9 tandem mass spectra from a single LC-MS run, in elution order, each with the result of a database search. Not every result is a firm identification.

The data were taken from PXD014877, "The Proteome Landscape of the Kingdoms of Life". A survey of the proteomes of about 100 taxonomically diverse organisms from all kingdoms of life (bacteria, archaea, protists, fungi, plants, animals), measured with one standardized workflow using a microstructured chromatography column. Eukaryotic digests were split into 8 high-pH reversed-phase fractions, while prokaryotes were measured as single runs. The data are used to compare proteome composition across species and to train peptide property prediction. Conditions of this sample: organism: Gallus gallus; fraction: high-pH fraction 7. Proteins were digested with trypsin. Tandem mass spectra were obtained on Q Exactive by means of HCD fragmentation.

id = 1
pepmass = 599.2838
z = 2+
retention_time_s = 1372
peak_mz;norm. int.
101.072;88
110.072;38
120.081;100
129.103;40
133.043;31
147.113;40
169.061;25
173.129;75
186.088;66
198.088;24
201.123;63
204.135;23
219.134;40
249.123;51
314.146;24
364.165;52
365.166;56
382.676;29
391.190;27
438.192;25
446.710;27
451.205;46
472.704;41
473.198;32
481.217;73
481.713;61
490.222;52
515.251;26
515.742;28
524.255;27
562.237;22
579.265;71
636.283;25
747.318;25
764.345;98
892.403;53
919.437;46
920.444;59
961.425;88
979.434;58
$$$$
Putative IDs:
1. GQQHQGQQSLS [99%]
Mass error: -0.3 ppm
Bonds covered: 8 of 10
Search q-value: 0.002
Neutral mass: 1196.553 Da
Termini: one end was not made by the enzyme
Ion assignments: 219.134 [y2] | 186.088 [b2] | 314.146 [b3] | 451.205 [b4] | 579.265 [b5] | 636.283 [b6] | 764.345 [b7] | 382.676 [b7++] | 892.403 [b8] | 446.710 [b8++] | 979.434 [b9] | 490.222 [b9++] | 201.123 [y2-H2O] | 169.061 [b2-NH3] | 562.237 [b5-NH3] | 747.318 [b7-NH3] | 438.192 [b8-NH3++] | 961.425 [b9-H2O] | 481.217 [b9-H2O++] | 481.713 [b9-NH3++] | 101.072 [imm Q] | 110.072 [imm H]

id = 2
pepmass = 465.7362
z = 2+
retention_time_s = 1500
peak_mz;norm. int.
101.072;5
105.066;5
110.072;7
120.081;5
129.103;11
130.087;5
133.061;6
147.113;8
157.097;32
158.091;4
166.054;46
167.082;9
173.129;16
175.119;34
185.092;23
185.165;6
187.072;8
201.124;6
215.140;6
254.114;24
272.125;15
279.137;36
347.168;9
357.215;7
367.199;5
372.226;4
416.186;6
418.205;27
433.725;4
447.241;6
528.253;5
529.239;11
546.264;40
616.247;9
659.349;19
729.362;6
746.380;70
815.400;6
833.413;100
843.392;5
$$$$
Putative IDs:
1. PSSIQAGDR [99%]
Mass error: +1.3 ppm
Bonds covered: 7 of 8
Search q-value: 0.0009
Neutral mass: 929.458 Da
Ion assignments: 175.119 [y1] | 347.168 [y3] | 418.205 [y4] | 546.264 [y5] | 659.349 [y6] | 746.380 [y7] | 833.413 [y8] | 185.092 [b2] | 272.125 [b3] | 158.091 [y1-NH3] | 528.253 [y5-H2O] | 529.239 [y5-NH3] | 815.400 [y8-H2O] | 167.082 [b2-H2O] | 254.114 [b3-H2O] | 367.199 [b4-H2O] | 157.097 [a2] | 173.129 [int SI-CO] | 201.124 [int SI] | 101.072 [imm Q]

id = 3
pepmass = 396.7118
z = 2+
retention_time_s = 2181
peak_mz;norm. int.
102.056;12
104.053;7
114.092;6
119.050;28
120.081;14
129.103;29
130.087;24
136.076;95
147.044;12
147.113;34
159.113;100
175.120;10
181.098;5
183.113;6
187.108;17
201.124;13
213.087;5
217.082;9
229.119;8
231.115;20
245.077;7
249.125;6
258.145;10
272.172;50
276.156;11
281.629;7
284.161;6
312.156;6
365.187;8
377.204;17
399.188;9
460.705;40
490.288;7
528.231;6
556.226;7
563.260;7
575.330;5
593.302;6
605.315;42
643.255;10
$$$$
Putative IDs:
1. SVDITEK with an M+1 precursor [99%]
Bonds covered: 5 of 6
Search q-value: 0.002
Neutral mass: 791.409 Da (M+1 peak)
Ion assignments: 147.113 [y1] | 276.156 [y2] | 377.204 [y3] | 490.288 [y4] | 605.315 [y5] | 187.108 [b2] | 129.103 [y1-H2O] | 130.087 [y1-NH3] | 258.145 [y2-H2O] | 159.113 [a2] | 102.056 [imm E]

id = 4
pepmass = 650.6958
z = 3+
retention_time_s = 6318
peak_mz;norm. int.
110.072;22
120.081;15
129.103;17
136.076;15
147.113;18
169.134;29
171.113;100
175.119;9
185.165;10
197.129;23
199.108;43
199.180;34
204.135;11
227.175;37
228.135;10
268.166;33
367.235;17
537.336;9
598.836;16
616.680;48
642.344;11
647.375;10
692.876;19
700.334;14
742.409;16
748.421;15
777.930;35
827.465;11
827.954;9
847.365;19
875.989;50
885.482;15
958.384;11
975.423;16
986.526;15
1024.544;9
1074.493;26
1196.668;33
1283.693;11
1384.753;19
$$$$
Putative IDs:
1. TPPVAVTSPITHTAQSTLK with an M+1 precursor [99%]
Bonds covered: 13 of 18
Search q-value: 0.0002
Neutral mass: 1949.066 Da (M+1 peak)
Ion assignments: 147.113 [y1] | 647.375 [y6] | 748.421 [y7] | 885.482 [y8] | 986.526 [y9] | 1196.668 [y11] | 598.836 [y11++] | 1283.693 [y12] | 642.344 [y12++] | 1384.753 [y13] | 692.876 [y13++] | 742.409 [y14++] | 777.930 [y15++] | 827.465 [y16++] | 875.989 [y17++] | 616.680 [y18+++] | 199.108 [b2] | 129.103 [y1-H2O] | 171.113 [a2] | 268.166 [a3] | 169.134 [int PV-CO] | 197.129 [int PV] | 367.235 [int PVAV] | 110.072 [imm H]

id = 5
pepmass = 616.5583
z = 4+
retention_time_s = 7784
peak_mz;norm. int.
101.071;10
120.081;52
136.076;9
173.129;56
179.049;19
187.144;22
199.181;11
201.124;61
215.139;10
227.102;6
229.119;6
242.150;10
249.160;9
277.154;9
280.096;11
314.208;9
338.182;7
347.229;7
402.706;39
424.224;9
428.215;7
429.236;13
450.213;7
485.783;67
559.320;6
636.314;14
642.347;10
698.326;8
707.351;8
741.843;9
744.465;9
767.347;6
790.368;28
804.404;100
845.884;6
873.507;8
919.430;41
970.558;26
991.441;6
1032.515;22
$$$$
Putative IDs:
1. TILQADIQPSSGFLSHHYEYR with an M+1 precursor [90%]
Bonds covered: 8 of 20
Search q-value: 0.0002
Neutral mass: 2462.204 Da (M+1 peak)
Ion assignments: 338.182 [y2] | 767.347 [y5] | 991.441 [y7] | 698.326 [y11++] | 741.843 [y12++] | 790.368 [y13++] | 215.139 [b2] | 642.347 [b6] | 845.884 [y14-NH3++] | 187.144 [a2] | 428.215 [int LQAD] | 101.071 [imm Q] | 120.081 [imm F] | 136.076 [imm Y]

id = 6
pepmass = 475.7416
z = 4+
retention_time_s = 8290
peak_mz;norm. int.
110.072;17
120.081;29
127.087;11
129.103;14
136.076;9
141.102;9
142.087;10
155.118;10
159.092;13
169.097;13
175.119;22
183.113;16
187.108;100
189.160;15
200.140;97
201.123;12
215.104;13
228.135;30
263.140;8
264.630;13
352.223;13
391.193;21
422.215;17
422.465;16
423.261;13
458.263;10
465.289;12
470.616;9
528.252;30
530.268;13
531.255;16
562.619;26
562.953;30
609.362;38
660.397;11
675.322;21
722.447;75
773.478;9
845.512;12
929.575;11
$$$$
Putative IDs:
1. DVPGWK(+57.02)VGESLFHTDR [35%]
2. none of these [65%]
Neutral mass: 1898.937 Da
Ion assignments: 175.119 [y1] | 391.193 [y3] | 528.252 [y4] | 264.630 [y4++] | 675.322 [y5] | 531.255 [y9++] | 530.268 [y13+++] | 562.619 [y14+++] | 422.215 [y14++++] | 215.104 [b2] | 187.108 [a2] | 110.072 [imm H] | 120.081 [imm F] | 159.092 [imm W] | 422.465 [y14++++ iso1] | 562.953 [y14+++ iso1]

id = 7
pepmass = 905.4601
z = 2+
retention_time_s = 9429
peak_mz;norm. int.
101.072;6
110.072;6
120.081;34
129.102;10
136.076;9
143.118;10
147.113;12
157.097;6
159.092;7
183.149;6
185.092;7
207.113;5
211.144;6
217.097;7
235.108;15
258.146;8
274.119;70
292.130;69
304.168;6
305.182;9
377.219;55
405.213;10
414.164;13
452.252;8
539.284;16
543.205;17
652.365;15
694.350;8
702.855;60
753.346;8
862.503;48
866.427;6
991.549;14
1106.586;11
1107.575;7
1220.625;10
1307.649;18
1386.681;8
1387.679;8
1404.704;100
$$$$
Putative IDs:
1. FSGLPSNDEPILSFSAK with an M+1 precursor [99%]
Bonds covered: 12 of 16
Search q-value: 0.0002
Neutral mass: 1808.906 Da (M+1 peak)
Ion assignments: 147.113 [y1] | 305.182 [y3] | 452.252 [y4] | 539.284 [y5] | 652.365 [y6] | 862.503 [y8] | 991.549 [y9] | 1220.625 [y11] | 1307.649 [y12] | 1404.704 [y13] | 702.855 [y13++] | 235.108 [b2] | 292.130 [b3] | 405.213 [b4] | 129.102 [y1-H2O] | 1386.681 [y13-H2O] | 1387.679 [y13-NH3] | 217.097 [b2-H2O] | 274.119 [b3-H2O] | 207.113 [a2] | 377.219 [a4] | 157.097 [int PS-CO] | 183.149 [int LP-CO] | 185.092 [int PS] | 211.144 [int LP] | 258.146 [int SGL] | 414.164 [int PSND] | 543.205 [int PSNDE] | 120.081 [imm F]

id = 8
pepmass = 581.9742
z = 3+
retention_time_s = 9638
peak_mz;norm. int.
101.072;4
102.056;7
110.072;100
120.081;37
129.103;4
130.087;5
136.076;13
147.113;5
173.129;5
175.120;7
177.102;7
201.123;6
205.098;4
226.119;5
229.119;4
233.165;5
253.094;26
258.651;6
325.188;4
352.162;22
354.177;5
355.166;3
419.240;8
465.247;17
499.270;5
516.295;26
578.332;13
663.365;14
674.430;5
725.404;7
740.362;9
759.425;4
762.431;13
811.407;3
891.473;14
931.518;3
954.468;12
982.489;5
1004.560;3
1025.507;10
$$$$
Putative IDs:
1. IN(+0.98)SAPQQIEVFPPFR [95%]
Mass error: +0.9 ppm
Bonds covered: 8 of 14
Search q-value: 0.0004
Neutral mass: 1742.901 Da
Ion assignments: 175.120 [y1] | 419.240 [y3] | 516.295 [y4] | 258.651 [y4++] | 663.365 [y5] | 762.431 [y6] | 891.473 [y7] | 1004.560 [y8] | 229.119 [b2] | 740.362 [b7] | 982.489 [b9] | 499.270 [y4-NH3] | 201.123 [a2] | 354.177 [int PQQ] | 101.072 [imm Q] | 102.056 [imm E] | 120.081 [imm F]

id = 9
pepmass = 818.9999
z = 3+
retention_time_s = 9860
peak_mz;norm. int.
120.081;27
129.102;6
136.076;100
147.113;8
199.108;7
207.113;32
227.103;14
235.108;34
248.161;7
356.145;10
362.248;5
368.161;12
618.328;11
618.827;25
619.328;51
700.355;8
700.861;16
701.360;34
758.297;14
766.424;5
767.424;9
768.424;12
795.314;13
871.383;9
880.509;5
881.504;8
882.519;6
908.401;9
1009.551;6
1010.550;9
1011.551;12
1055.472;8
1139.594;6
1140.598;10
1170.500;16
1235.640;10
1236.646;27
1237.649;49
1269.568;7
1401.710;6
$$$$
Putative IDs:
1. DDPYGHGTEMFDAFIC(+57.02)YC(+57.02)QK with an M+1 precursor [60%]
2. none of these [40%]
Neutral mass: 2453.978 Da (M+1 peak)
Ion assignments: 147.113 [y1] | 758.297 [y5] | 871.383 [y6] | 129.102 [y1-H2O] | 120.081 [imm F] | 136.076 [imm Y]